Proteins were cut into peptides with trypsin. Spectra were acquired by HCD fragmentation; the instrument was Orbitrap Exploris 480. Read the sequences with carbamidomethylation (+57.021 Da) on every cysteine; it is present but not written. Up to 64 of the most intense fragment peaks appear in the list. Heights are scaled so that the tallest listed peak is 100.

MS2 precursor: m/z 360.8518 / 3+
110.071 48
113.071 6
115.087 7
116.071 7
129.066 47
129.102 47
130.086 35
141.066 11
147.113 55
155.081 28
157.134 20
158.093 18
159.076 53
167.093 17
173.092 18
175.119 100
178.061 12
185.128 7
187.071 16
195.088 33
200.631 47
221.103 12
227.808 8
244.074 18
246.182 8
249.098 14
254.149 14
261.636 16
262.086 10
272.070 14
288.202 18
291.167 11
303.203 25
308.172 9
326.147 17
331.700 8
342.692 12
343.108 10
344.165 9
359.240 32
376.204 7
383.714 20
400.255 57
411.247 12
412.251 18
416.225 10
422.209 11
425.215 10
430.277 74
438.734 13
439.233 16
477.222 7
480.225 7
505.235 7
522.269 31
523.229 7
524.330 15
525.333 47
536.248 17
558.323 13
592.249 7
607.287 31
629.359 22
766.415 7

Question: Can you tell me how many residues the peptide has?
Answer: Residue count: 11.

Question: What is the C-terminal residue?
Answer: Lysine [K].

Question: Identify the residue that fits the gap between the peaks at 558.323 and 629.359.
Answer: Spacing 71.036 -> alanine (A), residue mass 71.037.

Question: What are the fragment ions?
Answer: y1 +K = 147.11, y2 +V = 246.18, y3 +G = 303.20, y4 +P = 400.26, y4 2+ = 200.63, y6 +SA = 558.32, y7 +A = 629.36, y8 +H = 766.42, y8 2+ = 383.71, b2 +DA = 187.07, b5 +QHA = 523.23, y1-H2O = 129.10, y1-NH3 = 130.09, y9-H2O 2+ = 438.73, y9-NH3 2+ = 439.23, b6-H2O = 592.25, a2 = 159.08, int(PGV) = 254.15, imm. H = 110.07

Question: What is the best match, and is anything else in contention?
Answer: DAQHASAPGVK [secure]

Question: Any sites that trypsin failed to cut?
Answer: No missed cleavages.

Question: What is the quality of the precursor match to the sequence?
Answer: Calculation gives m/z 360.8526, hence an error of -2.2 ppm.

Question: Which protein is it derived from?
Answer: RNA-binding protein 28 (Rbm28, Q8CGC6), residues 197 to 207.